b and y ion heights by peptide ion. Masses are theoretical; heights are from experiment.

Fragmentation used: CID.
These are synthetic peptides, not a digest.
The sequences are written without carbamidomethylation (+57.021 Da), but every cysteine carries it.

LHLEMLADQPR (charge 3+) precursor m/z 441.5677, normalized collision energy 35
<pre>
126.079 Th / 0.001 [b2 2+]
136.589 Th / 0.001 [y2 2+]
175.119 Th / 0.019 [y1]
200.619 Th / 0.024 [y3 2+]
247.142 Th / 0.004 [b4 2+]
251.150 Th / 0.011 [b2]
258.132 Th / 0.170 [y4 2+]
272.172 Th / 0.335 [y2]
293.651 Th / 0.500 [y5 2+]
312.662 Th / 0.041 [b5 2+]
350.193 Th / 0.169 [y6 2+]
364.234 Th / 0.011 [b3]
369.204 Th / 0.839 [b6 2+]
400.230 Th / 0.236 [y3]
404.723 Th / 0.851 [b7 2+]
415.713 Th / 0.023 [y7 2+]
462.236 Th / 0.187 [b8 2+]
480.234 Th / 0.005 [y8 2+]
493.277 Th / 0.050 [b4]
515.257 Th / 1.000 [y4]
526.266 Th / 0.257 [b9 2+]
536.776 Th / 0.012 [y9 2+]
574.792 Th / 0.011 [b10 2+]
586.294 Th / 0.890 [y5]
605.306 Th / 0.011 [y10 2+]
624.317 Th / 0.458 [b5]
699.378 Th / 0.043 [y6]
737.401 Th / 0.417 [b6]
808.439 Th / 0.125 [b7]
830.419 Th / 0.001 [y7]
923.466 Th / 0.009 [b8]
1051.524 Th / 0.002 [b9]
</pre>

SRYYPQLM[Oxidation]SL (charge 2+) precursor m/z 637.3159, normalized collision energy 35
<pre>
219.134 Th / 0.089 [y2]
244.140 Th / 0.028 [b2]
334.164 Th / 0.001 [b5 2+]
366.169 Th / 0.102 [y3]
398.193 Th / 0.001 [b6 2+]
407.204 Th / 0.038 [b3]
454.735 Th / 0.025 [b7 2+]
479.253 Th / 0.112 [y4]
528.253 Th / 0.356 [b8 2+]
570.267 Th / 1.000 [b4]
571.769 Th / 0.562 [b9 2+]
607.312 Th / 0.024 [y5]
667.320 Th / 0.022 [b5]
704.365 Th / 0.878 [y6]
795.378 Th / 0.193 [b6]
867.428 Th / 0.036 [y7]
908.462 Th / 0.240 [b7]
1030.491 Th / 0.049 [y8]
1055.498 Th / 0.248 [b8]
1142.530 Th / 0.014 [b9]
</pre>

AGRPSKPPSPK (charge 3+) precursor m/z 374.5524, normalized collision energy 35
<pre>
129.066 Th / 0.189 [b2]
147.113 Th / 0.030 [y1]
166.102 Th / 0.002 [y3 2+]
214.629 Th / 0.019 [y4 2+]
235.130 Th / 0.012 [b5 2+]
244.166 Th / 0.058 [y2]
263.155 Th / 1.000 [y5 2+]
285.167 Th / 0.075 [b3]
299.177 Th / 0.205 [b6 2+]
327.203 Th / 0.043 [y6 2+]
331.198 Th / 0.088 [y3]
347.703 Th / 0.400 [b7 2+]
370.719 Th / 0.002 [y7 2+]
382.220 Th / 0.027 [b4]
396.230 Th / 0.030 [b8 2+]
428.250 Th / 0.246 [y4]
439.746 Th / 0.165 [b9 2+]
469.252 Th / 0.182 [b5]
488.272 Th / 0.158 [b10 2+]
497.296 Th / 0.102 [y9 2+]
525.303 Th / 0.377 [y5]
597.347 Th / 0.477 [b6]
694.399 Th / 0.003 [b7]
791.452 Th / 0.001 [b8]
</pre>

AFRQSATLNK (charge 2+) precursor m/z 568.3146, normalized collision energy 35
<pre>
219.113 Th / 0.017 [b2]
261.156 Th / 0.441 [y2]
295.656 Th / 0.007 [b5 2+]
331.174 Th / 0.005 [b6 2+]
374.240 Th / 0.160 [y3]
375.214 Th / 0.128 [b3]
438.240 Th / 0.002 [b8 2+]
459.262 Th / 0.026 [y8 2+]
475.287 Th / 0.159 [y4]
495.262 Th / 0.046 [b9 2+]
503.272 Th / 0.091 [b4]
532.796 Th / 0.011 [y9 2+]
546.325 Th / 0.134 [y5]
590.305 Th / 0.072 [b5]
633.357 Th / 0.075 [y6]
661.342 Th / 0.244 [b6]
761.415 Th / 0.086 [y7]
762.389 Th / 0.388 [b7]
875.473 Th / 1.000 [b8]
917.516 Th / 0.027 [y8]
989.516 Th / 0.516 [b9]
</pre>